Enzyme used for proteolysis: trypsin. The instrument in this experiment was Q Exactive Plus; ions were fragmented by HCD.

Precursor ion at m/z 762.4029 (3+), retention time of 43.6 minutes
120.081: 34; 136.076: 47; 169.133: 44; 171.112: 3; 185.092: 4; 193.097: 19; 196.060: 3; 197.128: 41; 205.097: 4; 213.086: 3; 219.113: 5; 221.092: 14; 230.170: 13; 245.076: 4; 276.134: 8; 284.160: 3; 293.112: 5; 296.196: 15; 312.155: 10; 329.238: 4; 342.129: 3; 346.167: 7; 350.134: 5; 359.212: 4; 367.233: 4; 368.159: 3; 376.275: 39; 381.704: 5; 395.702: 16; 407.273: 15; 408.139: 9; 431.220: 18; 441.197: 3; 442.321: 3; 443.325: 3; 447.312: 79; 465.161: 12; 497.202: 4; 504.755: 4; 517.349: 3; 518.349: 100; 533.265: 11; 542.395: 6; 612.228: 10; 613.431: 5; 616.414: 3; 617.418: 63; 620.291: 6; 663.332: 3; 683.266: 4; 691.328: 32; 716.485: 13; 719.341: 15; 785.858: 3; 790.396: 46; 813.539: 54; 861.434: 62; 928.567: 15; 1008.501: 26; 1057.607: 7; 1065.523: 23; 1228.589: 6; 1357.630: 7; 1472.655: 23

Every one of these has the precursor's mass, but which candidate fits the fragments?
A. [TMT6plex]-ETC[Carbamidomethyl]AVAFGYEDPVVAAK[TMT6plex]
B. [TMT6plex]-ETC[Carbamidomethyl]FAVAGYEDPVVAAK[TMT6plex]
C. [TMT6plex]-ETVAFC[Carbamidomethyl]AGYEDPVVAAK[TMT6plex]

A, that is, [TMT6plex]-ETC[Carbamidomethyl]AVAFGYEDPVVAAK[TMT6plex].

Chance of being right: 99%
Matched peaks: {"Imm-F": 120.081, "Imm-Y": 136.076, "internal PV-CO": 169.133, "internal AV": 171.112, "internal DP-CO": 185.092, "internal GY-CO": 193.097, "internal PV": 197.128, "internal FG": 205.097, "internal DP": 213.086, "internal AF": 219.113, "internal GY": 221.092, "cleaved tag": 230.170, "internal ED": 245.076, "internal AFG": 276.134, "internal YE": 293.112, "internal PVV": 296.196, "internal DPV": 312.155, "internal EDP": 342.129, "internal GYE": 350.134, "b1": 359.212, "internal PVVA": 367.233, "internal FGY": 368.159, "y1": 376.275, "y6^2+": 407.273, "internal YED": 408.139, "internal EDPV": 441.197, "y2": 447.312, "internal GYED": 465.161, "internal FGYE": 497.202, "y3": 518.349, "y4": 617.418, "b3": 620.291, "a4": 663.332, "b4": 691.328, "y5": 716.485, "b5": 790.396, "y6": 813.539, "b6": 861.434, "y7": 928.567, "b7": 1008.501, "y8": 1057.607, "b8": 1065.523, "b9": 1228.589, "b10": 1357.630, "b11": 1472.655}